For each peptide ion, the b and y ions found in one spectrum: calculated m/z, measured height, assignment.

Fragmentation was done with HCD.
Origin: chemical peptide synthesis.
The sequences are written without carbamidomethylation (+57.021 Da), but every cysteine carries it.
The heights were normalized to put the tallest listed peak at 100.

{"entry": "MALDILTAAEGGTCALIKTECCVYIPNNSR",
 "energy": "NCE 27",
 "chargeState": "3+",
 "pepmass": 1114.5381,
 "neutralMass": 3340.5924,
 "masses": [175.119,203.085,262.151,316.169,431.196,490.237,544.280,587.290,657.364,700.374,758.412,820.880,829.449,863.437,877.422,900.486,962.505,969.482,1029.529,1030.524,1049.498,1086.550,1100.021,1122.536,1128.532,1157.043,1221.564,1240.089,1257.083,1282.567,1292.601,1321.620,1343.125,1399.667,1411.609,1456.209,1512.657,1513.723,1640.752,1753.836],
 "heights": [4,16,2,11,48,4,31,100,16,15,9,18,11,24,2,7,4,3,5,2,7,2,5,5,10,45,37,2,61,11,38,3,73,48,7,10,10,10,5,2],
 "ion": ["y1+","b2+","y2+","b3+","b4+","y4+","b5+","y5+","b6+","y6+","b7+","y13++","b8+","y7+","y14++","b9+","y8+","y16++","b10+","b20++","y17++","b11+","y18++","y9+","y19++","y20++","y21++","b23++","y22++","y10+","y23++","b24++","y24++","y25++","y11+","y26++","y12+","y27++","y13+","y14+"]}

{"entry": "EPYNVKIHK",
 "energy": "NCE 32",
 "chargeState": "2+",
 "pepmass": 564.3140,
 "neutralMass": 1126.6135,
 "masses": [147.113,227.103,499.793,901.525,981.515],
 "heights": [63,86,100,64,6],
 "ion": ["y1+","b2+","y8++","y7+","b8+"]}

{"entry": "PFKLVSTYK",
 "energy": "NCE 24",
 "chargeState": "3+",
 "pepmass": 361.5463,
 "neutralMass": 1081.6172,
 "masses": [147.113,187.115,206.116,243.657,245.128,249.632,293.192,299.166,310.176,336.708,373.223,387.231,411.224,419.755,486.307,493.289,498.256,585.376,597.324,710.408,773.456,838.503],
 "heights": [20,1,2,4,10,7,22,3,26,2,17,4,21,15,16,49,100,4,19,39,4,2],
 "ion": ["y1+","b3++","y3++","b4++","b2+","y4++","b5++","y5++","y2+","b6++","b3+","b7++","y3+","y7++","b4+","y8++","y4+","b5+","y5+","y6+","b7+","y7+"]}

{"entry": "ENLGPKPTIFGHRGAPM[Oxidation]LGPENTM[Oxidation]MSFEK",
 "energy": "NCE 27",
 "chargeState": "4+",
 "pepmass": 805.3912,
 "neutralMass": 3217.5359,
 "masses": [147.113,244.093,276.155,357.177,423.224,510.256,511.251,525.951,558.302,607.314,615.263,641.296,643.773,645.009,664.016,739.381,752.905,777.395,788.423,811.078,837.446,889.379,910.467,950.531,967.009,995.520,1003.422,1030.505,1108.568,1132.465,1229.518,1286.539],
 "heights": [15,17,8,5,6,16,4,15,11,100,77,14,21,23,46,6,6,15,58,5,11,17,62,7,34,79,29,10,9,9,42,14],
 "ion": ["y1+","b2+","y2+","b3+","y3+","y4+","b5+","b15+++","b16+++","b17+++","y10++","y5+","y11++","b18+++","b19+++","b21+++","b14++","b22+++","b15++","b23+++","b8+","y7+","b17++","b9+","b18++","b19++","y8+","y28+++","b21++","y9+","y10+","y11+"]}

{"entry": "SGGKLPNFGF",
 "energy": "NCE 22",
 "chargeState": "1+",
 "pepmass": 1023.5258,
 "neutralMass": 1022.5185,
 "masses": [330.177,370.176,443.261,540.314,581.272,654.357,694.356,801.425,822.451,858.447,879.472],
 "heights": [10,2,45,3,100,7,17,29,2,9,4],
 "ion": ["b4+","y3+","b5+","b6+","y5+","b7+","y6+","b8+","y7+","b9+","y8+"]}

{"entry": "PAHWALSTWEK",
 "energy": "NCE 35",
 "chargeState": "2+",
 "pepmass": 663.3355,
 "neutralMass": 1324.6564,
 "masses": [147.113,169.097,276.155,306.156,462.235,492.235,563.273,563.282,579.291,614.809,650.314,676.357,763.389,763.398,834.436,864.436,1020.515,1050.516,1157.574,1228.611],
 "heights": [79,41,43,100,49,26,60,60,93,14,37,24,43,43,74,18,94,10,15,8],
 "ion": ["y1+","b2+","y2+","b3+","y3+","b4+","b5+","y4+","y9++","y10++","y5+","b6+","b7+","y6+","y7+","b8+","y8+","b9+","y9+","y10+"]}